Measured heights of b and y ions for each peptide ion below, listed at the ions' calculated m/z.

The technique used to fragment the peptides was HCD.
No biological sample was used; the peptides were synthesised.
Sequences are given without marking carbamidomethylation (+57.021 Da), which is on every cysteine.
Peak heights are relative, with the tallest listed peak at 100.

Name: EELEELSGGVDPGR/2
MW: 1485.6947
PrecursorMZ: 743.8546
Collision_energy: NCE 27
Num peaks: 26
175.119 3 y1
232.140 1 y2
259.092 38 b2
329.193 100 y3
372.177 32 b3
429.227 1 y9++
444.220 15 y4
501.219 11 b4
543.289 4 y5
558.270 1 y11++
600.310 12 y6
614.812 3 y12++
630.262 12 b5
657.331 45 y7
679.333 1 y13++
743.346 9 b6
744.363 99 y8
830.378 4 b7
857.448 38 y9
887.399 1 b8
944.421 1 b9
986.490 31 y10
1043.489 1 b10
1115.533 22 y11
1158.516 2 b11
1228.617 10 y12

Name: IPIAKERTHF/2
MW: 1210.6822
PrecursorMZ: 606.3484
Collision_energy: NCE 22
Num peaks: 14
211.144 11 b2
303.145 3 y2
324.228 5 b3
395.265 4 b4
501.280 11 y8++
523.360 7 b5
523.809 56 b9++
549.806 100 y9++
560.294 4 y4
689.337 12 y5
817.432 9 y6
888.469 15 y7
1001.553 16 y8
1098.605 3 y9

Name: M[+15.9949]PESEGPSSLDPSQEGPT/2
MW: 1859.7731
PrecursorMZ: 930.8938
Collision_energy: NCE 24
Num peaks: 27
217.118 88 y2
245.095 4 b2
274.140 54 y3
374.138 7 b3
403.182 23 y4
461.170 4 b4
531.241 12 y5
590.213 16 b5
618.273 4 y6
647.234 12 b6
715.326 100 y7
744.287 1 b7
830.353 31 y8
831.319 11 b8
918.351 6 b9
943.437 4 y9
1030.469 5 y10
1031.435 23 b10
1146.462 95 b11
1214.554 7 y12
1243.515 2 b12
1271.575 9 y13
1330.547 8 b13
1458.605 14 b14
1487.650 2 y15
1587.648 23 b15
1644.669 21 b16

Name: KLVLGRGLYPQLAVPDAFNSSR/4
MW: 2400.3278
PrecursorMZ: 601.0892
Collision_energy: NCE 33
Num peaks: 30
175.119 19 y1
232.117 1 y4++
242.186 3 b2
262.151 3 y2
305.651 1 y5++
341.255 3 b3
349.183 8 y3
366.566 1 b10+++
409.252 8 b11+++
419.287 2 b8++
446.947 2 b12+++
447.209 81 y8++
454.339 2 b4
463.226 21 y4
496.743 4 y9++
500.819 31 b9++
549.345 12 b10++
610.294 17 y5
613.374 100 b11++
669.916 50 b12++
681.331 38 y6
705.435 49 b13++
754.969 7 b14++
796.358 25 y7
837.567 2 b8
893.411 72 y8
992.480 4 y9
1000.630 9 b9
1063.517 1 y10
1225.742 1 b11

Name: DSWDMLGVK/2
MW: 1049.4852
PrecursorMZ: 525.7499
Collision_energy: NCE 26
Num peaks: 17
147.113 11 y1
203.066 24 b2
246.181 3 y2
303.203 19 y3
389.146 4 b3
416.287 10 y4
424.720 29 y7++
468.236 6 y8++
504.173 4 b4
547.327 24 y5
635.213 2 b5
662.354 100 y6
748.297 1 b6
805.319 1 b7
848.433 72 y7
904.387 1 b8
935.466 2 y8

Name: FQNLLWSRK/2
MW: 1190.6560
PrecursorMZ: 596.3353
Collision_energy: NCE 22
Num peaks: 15
147.113 11 y1
276.134 83 b2
303.214 4 y2
390.177 31 b3
390.246 27 y3
458.772 20 y7++
503.261 34 b4
522.801 27 y8++
576.325 83 y4
616.345 22 b5
689.409 68 y5
802.493 23 y6
916.536 100 y7
1044.595 4 y8
1045.558 12 b8